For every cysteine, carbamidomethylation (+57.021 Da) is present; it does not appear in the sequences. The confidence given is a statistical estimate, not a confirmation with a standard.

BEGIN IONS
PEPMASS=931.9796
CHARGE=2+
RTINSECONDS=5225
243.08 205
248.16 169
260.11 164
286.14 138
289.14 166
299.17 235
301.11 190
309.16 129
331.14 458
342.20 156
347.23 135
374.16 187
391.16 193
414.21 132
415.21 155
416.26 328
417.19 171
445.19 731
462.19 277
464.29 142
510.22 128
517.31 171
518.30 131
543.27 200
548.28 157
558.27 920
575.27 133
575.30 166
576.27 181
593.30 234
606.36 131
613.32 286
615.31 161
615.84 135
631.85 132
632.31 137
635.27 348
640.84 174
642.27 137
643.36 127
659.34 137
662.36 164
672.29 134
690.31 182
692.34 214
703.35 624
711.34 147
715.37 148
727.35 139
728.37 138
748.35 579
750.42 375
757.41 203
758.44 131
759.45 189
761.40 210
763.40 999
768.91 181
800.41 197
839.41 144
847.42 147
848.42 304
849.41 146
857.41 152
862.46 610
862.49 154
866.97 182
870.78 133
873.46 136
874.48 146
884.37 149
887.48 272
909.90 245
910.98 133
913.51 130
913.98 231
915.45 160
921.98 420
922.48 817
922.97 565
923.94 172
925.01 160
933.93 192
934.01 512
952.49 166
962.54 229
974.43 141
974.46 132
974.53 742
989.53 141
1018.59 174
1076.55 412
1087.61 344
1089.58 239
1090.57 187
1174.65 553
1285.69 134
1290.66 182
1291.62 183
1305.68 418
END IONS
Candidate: MQNALMSLTDQLTQLR, probability 99%
Modified residues: none
Monoisotopic mass: 1861.9390 Da
Mass error: +3.0 ppm
Explained intensity: 24%
Cleavages seen: 11 of 15
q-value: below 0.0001
Observed mass: 1861.945 Da
Residues the ladder does not order: M1-Q2, Q11-L12, Q14-R16
Peaks accounted for: 558.27 = b5, 974.53 = y8, 445.19 = b4, 922.97 = precursor-H2O++, 1174.65 = y10, 1305.68 = y11, 1087.61 = y9, 416.26 = y3, 243.08 = b2-NH3, 374.16 = b3, 417.19 = a4, 517.31 = y4, 260.11 = b2, 873.46 = y7, 672.29 = b6-NH3, 758.44 = y6
Looks chimeric with: AVCMLSNTTAIAEAWAR, 2+, precursor 932.96. Ions: 331.14 = b3, 462.19 = b4, 575.27 = b5, 632.31 = y5, 703.35 = y6, 887.48 = y8

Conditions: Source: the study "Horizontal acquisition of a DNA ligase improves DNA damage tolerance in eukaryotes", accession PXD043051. The sample derives from Adineta vaga. Protease used: trypsin. The measurements were made on timsTOF Pro.